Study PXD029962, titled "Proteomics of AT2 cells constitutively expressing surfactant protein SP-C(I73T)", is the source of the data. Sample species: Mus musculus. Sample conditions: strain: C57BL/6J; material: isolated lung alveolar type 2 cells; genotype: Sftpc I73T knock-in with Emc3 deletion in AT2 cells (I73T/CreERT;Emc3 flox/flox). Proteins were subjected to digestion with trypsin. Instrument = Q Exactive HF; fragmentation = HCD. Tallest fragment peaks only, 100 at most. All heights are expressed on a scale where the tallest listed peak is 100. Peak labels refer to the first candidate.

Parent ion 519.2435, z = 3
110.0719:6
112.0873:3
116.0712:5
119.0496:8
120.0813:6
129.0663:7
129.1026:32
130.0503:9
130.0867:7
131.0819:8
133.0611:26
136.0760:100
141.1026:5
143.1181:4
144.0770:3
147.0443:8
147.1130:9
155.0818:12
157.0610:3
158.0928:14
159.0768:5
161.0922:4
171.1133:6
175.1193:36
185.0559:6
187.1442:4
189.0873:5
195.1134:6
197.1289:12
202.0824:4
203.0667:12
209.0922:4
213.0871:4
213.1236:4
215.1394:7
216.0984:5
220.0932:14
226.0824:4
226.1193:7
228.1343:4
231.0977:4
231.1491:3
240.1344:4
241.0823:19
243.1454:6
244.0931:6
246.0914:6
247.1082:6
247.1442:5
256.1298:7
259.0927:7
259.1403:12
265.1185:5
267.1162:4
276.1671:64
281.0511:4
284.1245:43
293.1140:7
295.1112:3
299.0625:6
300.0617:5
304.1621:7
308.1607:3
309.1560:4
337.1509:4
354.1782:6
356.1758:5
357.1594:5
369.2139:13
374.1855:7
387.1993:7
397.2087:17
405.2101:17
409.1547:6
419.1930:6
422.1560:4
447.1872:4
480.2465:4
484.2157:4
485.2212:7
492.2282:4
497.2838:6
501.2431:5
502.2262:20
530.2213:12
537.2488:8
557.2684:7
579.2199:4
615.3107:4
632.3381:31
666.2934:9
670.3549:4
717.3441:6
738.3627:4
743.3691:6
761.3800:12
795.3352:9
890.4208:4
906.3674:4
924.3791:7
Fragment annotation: y1 +R = 175.1193, y2 +T = 276.1671, y3 +E = 405.2101, y5 +IN = 632.3381, y6 +E = 761.3800, y7 +E = 890.4208, b2 +KN = 243.1454, b3 +M = 374.1855, b4 +Y = 537.2488, b5 +E = 666.2934, b6 +E = 795.3352, b7 +E = 924.3791, y1-NH3 = 158.0928, y2-NH3 = 259.1403, y3-H2O = 387.1993, y4-H2O = 501.2431, y4-NH3 = 502.2262, y5-NH3 = 615.3107, y5-NH3^2+ = 308.1607, y6-H2O = 743.3691, b2-NH3 = 226.1193, b3-H2O = 356.1758, b3-NH3 = 357.1594, b7-H2O = 906.3674, int(ET-H2O) = 213.0871, int(NE-CO) = 216.0984, int(NE-H2O) = 226.0824, int(IN) = 228.1343, int(ET) = 231.0977, int(EE-H2O) = 241.0823, int(NE) = 244.0931, int(NM) = 246.0914, int(EE) = 259.0927, int(YE-CO) = 265.1185, int(MY-CO) = 267.1162, int(YE) = 293.1140, int(MY) = 295.1112, int(NMY) = 409.1547, int(YEE) = 422.1560, immonium R-NH3 = 112.0873, immonium Y = 136.0760
Hits: {"KNMYEEEINETR": "high, 99%"}
PTMs: none; Precursor mass error: +6.6 ppm; Explained intensity: 52%; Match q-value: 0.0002; Protein: Lamin-B1 (Lmnb1, P14733); Taxon: Mus musculus; Order not shown by the fragments: K1-N2, I8-N9